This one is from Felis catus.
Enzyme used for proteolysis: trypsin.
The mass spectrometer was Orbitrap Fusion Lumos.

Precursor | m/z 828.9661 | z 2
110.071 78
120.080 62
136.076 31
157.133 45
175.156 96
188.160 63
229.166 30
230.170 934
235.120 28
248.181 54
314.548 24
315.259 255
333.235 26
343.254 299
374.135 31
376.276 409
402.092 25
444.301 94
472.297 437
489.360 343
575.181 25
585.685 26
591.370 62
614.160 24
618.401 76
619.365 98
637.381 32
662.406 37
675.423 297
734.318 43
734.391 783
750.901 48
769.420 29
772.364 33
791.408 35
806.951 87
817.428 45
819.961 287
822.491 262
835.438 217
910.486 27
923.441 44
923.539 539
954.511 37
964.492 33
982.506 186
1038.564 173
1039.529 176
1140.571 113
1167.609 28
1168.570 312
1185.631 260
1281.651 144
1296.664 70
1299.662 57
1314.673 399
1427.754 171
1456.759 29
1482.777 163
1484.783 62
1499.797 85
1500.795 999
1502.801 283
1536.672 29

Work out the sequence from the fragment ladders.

Precursor (2+) at m/z 828.9661: neutral mass 1655.918 Da.

y-ion ladder, read starting at the C-terminus, from H2O plus a proton (19.018):
y1 376.276: +357.258 = K(+229.16)
y2 489.360: +113.084 = L/I
y3 618.401: +129.041 = E
y4 675.423: +57.022 = G
y5 822.491: +147.068 = F
y6 923.539: +101.048 = T
y7 1038.564: +115.025 = D
y8 1185.631: +147.067 = F
y9 1314.673: +129.042 = E
Difference between MH+ and the last y ion: 342.25 = L/I with the terminal +229.16

b ions in order from the N-terminus, measured from a proton (1.007):
b1 343.254: +342.247 = L/I with the terminal +229.16
b2 472.297: +129.043 = E
b3 619.365: +147.068 = F
b4 734.391: +115.026 = D
b5 835.438: +101.047 = T
b6 982.506: +147.068 = F
b7 1039.529: +57.023 = G
b8 1168.570: +129.041 = E
b9 1281.651: +113.081 = L/I
The whole peptide (MH+ - H2O) lies 357.26 above the last b ion, matching K(+229.16)

For the matched peptide, [TMT6plex]-IEFDTFGELK[TMT6plex], the calculated mass is 1655.918 Da. Caveat: nothing in these steps tells L from I.

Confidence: confident
Annotation:
whole tag	230.170
b(4)	734.391
y(6)	923.539
b(2)	472.297
y(1)	376.276
y(9)	1314.673
y(2)	489.360
b(8)	1168.570
b(1)	343.254
y(4)	675.423
precursor-18^2+	819.961
y(5)	822.491
y(8)	1185.631
a(1)	315.259
b(5)	835.438
b(6)	982.506
b(7)	1039.529
y(7)	1038.564
b(9)	1281.651
a(8)	1140.571
b(3)	619.365
a(2)	444.301
y(3)	618.401
y(9)-18	1296.664
immonium F	120.080
a(3)	591.370
b(5)-18	817.428
a(6)	954.511
b(6)-18	964.492